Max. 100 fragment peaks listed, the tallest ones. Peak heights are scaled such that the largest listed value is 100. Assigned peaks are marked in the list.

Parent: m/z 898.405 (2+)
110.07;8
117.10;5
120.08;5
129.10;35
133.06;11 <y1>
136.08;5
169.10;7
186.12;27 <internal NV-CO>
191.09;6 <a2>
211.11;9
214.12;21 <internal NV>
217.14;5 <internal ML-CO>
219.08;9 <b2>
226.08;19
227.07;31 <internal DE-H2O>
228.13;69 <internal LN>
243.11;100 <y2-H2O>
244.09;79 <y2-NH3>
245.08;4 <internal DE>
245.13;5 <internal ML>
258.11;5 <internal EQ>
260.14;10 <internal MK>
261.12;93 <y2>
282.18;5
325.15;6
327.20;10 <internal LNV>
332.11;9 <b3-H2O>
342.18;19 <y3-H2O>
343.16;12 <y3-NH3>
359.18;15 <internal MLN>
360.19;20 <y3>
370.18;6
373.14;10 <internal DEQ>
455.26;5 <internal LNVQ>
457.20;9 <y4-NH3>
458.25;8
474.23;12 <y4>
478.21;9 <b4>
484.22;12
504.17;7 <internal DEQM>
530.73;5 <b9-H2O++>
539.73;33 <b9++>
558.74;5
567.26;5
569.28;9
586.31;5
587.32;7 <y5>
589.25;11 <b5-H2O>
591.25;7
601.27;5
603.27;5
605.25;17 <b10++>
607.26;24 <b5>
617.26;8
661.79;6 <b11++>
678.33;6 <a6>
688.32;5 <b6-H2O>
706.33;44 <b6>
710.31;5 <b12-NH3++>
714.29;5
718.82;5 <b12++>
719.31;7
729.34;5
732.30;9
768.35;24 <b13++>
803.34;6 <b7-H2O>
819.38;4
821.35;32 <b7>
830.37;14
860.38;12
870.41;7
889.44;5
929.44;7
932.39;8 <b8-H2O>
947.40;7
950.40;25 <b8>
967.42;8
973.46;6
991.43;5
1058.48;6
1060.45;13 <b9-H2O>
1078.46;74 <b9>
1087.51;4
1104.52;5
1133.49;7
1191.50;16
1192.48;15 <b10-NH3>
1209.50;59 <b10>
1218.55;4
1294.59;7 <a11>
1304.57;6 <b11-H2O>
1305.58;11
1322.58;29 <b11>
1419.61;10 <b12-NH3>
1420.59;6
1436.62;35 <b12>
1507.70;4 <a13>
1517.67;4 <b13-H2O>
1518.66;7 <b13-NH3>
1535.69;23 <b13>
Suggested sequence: MSMKEVDEQMLNVQN
Confidence: 99%
Modifications: none; Calculated mass: 1794.7950 Da

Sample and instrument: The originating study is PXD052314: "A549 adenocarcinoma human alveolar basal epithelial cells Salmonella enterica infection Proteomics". Species listed for the study: Escherichia coli and Homo sapiens. Recorded for this sample: strain: A549; material: cells. Sample preparation did not include digestion with a protease. The fragmentation method was HCD, and the measurements were made on Orbitrap Exploris 480.